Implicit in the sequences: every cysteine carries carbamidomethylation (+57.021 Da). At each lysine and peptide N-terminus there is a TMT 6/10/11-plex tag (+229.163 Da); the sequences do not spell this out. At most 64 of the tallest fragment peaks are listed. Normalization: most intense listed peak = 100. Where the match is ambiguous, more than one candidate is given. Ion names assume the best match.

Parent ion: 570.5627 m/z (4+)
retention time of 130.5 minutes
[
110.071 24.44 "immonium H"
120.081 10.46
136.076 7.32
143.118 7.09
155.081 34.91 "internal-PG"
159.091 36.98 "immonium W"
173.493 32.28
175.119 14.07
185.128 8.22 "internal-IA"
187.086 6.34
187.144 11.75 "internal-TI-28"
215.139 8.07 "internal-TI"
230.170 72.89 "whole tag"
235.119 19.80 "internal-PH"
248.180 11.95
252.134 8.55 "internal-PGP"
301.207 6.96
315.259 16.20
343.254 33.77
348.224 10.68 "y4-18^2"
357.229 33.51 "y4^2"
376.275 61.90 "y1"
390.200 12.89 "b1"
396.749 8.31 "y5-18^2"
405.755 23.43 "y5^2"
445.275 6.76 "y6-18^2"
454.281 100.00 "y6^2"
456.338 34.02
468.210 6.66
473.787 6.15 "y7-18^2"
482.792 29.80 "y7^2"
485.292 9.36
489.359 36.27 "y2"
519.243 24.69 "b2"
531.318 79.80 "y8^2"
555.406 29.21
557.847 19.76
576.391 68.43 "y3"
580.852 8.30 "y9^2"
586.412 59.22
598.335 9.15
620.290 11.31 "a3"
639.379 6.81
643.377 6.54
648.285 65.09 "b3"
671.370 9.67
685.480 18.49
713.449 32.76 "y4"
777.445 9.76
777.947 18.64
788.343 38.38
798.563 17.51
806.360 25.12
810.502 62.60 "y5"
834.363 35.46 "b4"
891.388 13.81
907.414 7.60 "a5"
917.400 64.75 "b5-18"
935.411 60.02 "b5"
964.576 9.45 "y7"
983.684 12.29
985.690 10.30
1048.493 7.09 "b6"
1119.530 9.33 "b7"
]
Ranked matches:
  CEEWTIAVPGPPHSLK | 99%
Molecular formula: C98[13C]8H165N23[15N]2O28S; Theoretical neutral mass: 2278.2186 Da; Precursor mass error: +1.4 ppm; Explained intensity: 69%; Bond coverage: 15 of 15; Measured neutral mass: 2278.222 Da; Stretches of unproven order: none

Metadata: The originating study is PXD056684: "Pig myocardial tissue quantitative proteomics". The sample originates from Sus scrofa domesticus. Digestion protease: trypsin. Instrument and fragmentation method: Orbitrap Fusion, HCD.